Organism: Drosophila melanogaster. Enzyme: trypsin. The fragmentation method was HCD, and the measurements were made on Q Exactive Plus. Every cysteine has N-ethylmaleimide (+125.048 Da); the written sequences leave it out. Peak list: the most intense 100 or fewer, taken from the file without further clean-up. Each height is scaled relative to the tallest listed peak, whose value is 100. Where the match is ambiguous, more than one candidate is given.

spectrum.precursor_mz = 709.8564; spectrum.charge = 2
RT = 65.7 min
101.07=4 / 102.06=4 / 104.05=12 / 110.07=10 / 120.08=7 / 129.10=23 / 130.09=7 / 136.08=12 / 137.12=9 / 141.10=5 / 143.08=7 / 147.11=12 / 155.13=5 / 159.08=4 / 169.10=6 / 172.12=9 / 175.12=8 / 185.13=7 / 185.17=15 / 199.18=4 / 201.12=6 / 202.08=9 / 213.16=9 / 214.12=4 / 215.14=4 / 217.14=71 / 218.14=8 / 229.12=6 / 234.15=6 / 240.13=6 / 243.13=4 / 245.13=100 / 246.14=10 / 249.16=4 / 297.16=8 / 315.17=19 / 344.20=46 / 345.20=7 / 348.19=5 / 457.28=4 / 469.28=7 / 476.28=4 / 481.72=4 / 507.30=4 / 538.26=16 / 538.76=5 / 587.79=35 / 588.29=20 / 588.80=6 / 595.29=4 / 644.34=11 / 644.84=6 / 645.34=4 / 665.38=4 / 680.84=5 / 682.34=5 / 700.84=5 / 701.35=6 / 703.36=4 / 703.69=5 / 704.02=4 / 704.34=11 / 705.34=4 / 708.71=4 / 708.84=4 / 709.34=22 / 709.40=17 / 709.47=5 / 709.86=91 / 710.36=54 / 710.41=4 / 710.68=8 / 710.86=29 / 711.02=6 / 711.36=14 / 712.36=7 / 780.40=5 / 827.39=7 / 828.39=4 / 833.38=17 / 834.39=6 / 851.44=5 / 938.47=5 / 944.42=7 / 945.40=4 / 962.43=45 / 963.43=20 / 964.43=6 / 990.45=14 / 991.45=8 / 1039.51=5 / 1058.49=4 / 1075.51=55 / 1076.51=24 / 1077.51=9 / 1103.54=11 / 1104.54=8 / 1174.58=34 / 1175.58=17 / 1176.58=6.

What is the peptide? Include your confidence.
MLVIEECKNSK
ID confidence: 0.99
Runners-up: -

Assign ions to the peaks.
- 102.06: imm E
- 104.05: imm M
- 129.10: y1-H2O+
- 130.09: y1-NH3+
- 147.11: y1+
- 185.17: int LV-CO
- 202.08: int NS
- 213.16: int LV
- 215.14: int IE-CO
- 217.14: a2+
- 218.14: a2+ isotope
- 234.15: y2+
- 243.13: int IE
- 245.13: b2+
- 246.14: b2+ isotope
- 344.20: b3+
- 345.20: b3+ isotope
- 348.19: y3+
- 457.28: b4+
- 476.28: y4+
- 481.72: y7++
- 538.26: y8++
- 538.76: y8++ isotope
- 587.79: y9++
- 588.29: y9++ isotope
- 588.80: y9++ 2nd isotope
- 644.34: y10++
- 644.84: y10++ isotope
- 645.34: y10++ 2nd isotope
- 704.34: y5+
- 705.34: y5+ isotope
- 709.86: parent++
- 710.36: parent++ isotope
- 710.86: parent++ 2nd isotope
- 711.36: parent++ 3rd isotope
- 833.38: y6+
- 834.39: y6+ isotope
- 944.42: y7-H2O+
- 945.40: y7-NH3+
- 962.43: y7+
- 963.43: y7+ isotope
- 964.43: y7+ 2nd isotope
- 1058.49: y8-NH3+
- 1075.51: y8+
- 1076.51: y8+ isotope
- 1077.51: y8+ 2nd isotope
- 1174.58: y9+
- 1175.58: y9+ isotope
- 1176.58: y9+ 2nd isotope